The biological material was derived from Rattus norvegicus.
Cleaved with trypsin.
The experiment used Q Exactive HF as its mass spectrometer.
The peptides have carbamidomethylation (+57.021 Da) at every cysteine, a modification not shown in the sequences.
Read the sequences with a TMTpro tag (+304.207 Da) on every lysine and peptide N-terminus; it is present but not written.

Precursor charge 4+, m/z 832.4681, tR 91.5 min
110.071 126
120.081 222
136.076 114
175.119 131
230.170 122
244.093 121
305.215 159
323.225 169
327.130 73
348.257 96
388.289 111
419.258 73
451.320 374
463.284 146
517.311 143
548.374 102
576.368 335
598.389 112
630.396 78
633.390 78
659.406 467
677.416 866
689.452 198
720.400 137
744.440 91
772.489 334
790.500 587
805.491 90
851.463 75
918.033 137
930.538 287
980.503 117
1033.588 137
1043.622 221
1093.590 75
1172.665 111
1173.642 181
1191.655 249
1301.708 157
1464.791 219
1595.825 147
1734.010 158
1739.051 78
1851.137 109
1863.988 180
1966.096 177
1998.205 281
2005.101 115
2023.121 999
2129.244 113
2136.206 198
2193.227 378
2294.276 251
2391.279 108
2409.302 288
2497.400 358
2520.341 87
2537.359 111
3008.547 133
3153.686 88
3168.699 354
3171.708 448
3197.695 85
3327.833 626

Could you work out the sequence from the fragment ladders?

The precursor has m/z 832.4681 and charge 4+, which gives a neutral mass of 3325.843 Da.

y series, reading in from the C-terminus, initial value water plus a proton (19.018):
y1 175.119: +156.101 = R
y 517.311: +342.192 = tentatively R + W, order unknown
y 630.396: +113.085 = L/I
y 744.440: +114.044 = N
y 930.538: +186.098 = tentatively W, or S + V, order unknown
y 1043.622: +113.084 = L/I
y 1172.665: +129.043 = E
y 1301.708: +129.043 = E
y 1734.010: +432.302 = K(+304.21)
y 1966.096: +232.086 = tentatively M + T, order unknown
y 2023.121: +57.025 = G
y 2136.206: +113.085 = L/I
y 2193.227: +57.021 = G
y 2294.276: +101.049 = T
y 2409.302: +115.026 = D
y 2537.359: +128.057 = Q
Whole peptide (MH+) minus the last y ion: 789.49 = an unresolved gap

b series, N-terminal residue first, counted from a proton (1.007):
b2 463.284: +462.277 = tentatively A + S, or G + T, after taking off the terminal +304.21, order unknown
b3 576.368: +113.084 = L/I
b4 677.416: +101.048 = T
b5 790.500: +113.084 = L/I
b7 1033.588: +243.088 = tentatively D + Q, or E + N, or G + W, order unknown
b9 1191.655: +158.067 = tentatively A + S, or G + T, order unknown

That gives <gap 462.277>LTLQDTGLG<gap 232.086>KEEL<gap 186.098>NL<gap 342.192>R; these steps do not settle the rest. Each L may be isoleucine.

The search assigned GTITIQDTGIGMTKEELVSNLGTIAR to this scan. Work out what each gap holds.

[TMTpro]-GT weighs 462.276, for the gap of 462.277.
MT weighs 232.088, for the gap of 232.086.
VS weighs 186.100, for the gap of 186.098.
GTIA weighs 342.190, for the gap of 342.192.
Total: 3325.841 Da calculated, 3325.843 Da from the precursor.

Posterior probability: 99%
Peak labels:
- 175.119: y1 +R
- 517.311: y5
- 630.396: y6 +L
- 744.440: y7 +N
- 930.538: y9 +VS
- 1043.622: y10 +L
- 1172.665: y11 +E
- 1301.708: y12 +E
- 1734.010: y13 +K
- 918.033: y14^2+ +T
- 1966.096: y15 +M
- 2023.121: y16 +G
- 2136.206: y17 +I
- 2193.227: y18 +G
- 2294.276: y19 +T
- 2409.302: y20 +D
- 2537.359: y21 +Q
- 463.284: b2 +GT
- 576.368: b3 +I
- 677.416: b4 +T
- 790.500: b5 +I
- 1033.588: b7 +QD
- 1191.655: b9 +TG
- 2005.101: y16-18
- 2391.279: y20-18
- 2520.341: y21-17
- 659.406: b4-18
- 772.489: b5-18
- 1173.642: b9-18
- 548.374: a3
- 244.093: QD internal
- 305.215: cleaved tag